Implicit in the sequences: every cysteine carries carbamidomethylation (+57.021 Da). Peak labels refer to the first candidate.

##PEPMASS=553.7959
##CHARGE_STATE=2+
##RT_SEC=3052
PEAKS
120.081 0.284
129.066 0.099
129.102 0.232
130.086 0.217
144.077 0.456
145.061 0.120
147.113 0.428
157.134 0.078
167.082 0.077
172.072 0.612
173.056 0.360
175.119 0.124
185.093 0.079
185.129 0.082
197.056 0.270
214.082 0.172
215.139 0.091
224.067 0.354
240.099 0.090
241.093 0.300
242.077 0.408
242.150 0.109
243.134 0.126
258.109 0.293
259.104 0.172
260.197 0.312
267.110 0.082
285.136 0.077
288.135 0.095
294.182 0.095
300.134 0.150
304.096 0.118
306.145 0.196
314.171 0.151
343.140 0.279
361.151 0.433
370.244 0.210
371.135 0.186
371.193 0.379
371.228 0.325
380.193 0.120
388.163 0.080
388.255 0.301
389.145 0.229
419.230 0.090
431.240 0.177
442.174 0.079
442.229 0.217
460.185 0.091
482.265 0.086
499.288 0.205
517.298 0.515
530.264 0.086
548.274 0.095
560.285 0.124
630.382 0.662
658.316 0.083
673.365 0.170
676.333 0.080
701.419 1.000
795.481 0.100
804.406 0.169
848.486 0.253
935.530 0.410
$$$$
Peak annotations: 120.08 (Imm-F), 129.10 (y1-H2O), 130.09 (y1-NH3), 144.08 (a1), 147.11 (y1), 157.13 (internal AL-CO), 172.07 (b1), 185.13 (internal AL), 215.14 (internal LE-CO), 240.10 (internal EQ-H2O), 241.09 (b2-H2O), 242.08 (b2-NH3), 242.15 (internal QL), 243.13 (internal LE), 258.11 (internal EQ), 259.10 (b2), 260.20 (y2), 288.14 (internal SFA-H2O), 306.15 (internal SFA), 314.17 (internal ALE), 370.24 (y3-H2O), 371.19 (internal LEQ), 371.23 (y3-NH3), 388.16 (b3-H2O), 388.26 (y3), 389.15 (b3-NH3), 419.23 (internal SFAL), 442.23 (internal ALEQ), 460.19 (b4-NH3), 499.29 (y4-H2O), 517.30 (y4), 630.38 (y5), 701.42 (y6), 848.49 (y7)
Proposed peptide: (+43.01)-QSFALEQLK [99%]
Molecular formula: C49H79N13O16
Theoretical neutral mass: 1105.5768 Da
Intensity explained: 66%
Cleavages seen: 8 of 8
Protein: Rho guanine nucleotide exchange factor 1 (ARHGEF1, Q92888)
Species: Homo sapiens
Precursor neutral mass: 1105.577 Da
Order not shown by the fragments: none

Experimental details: The sample was sourced from Homo sapiens. Protease: trypsin. Which fragmentation method? HCD.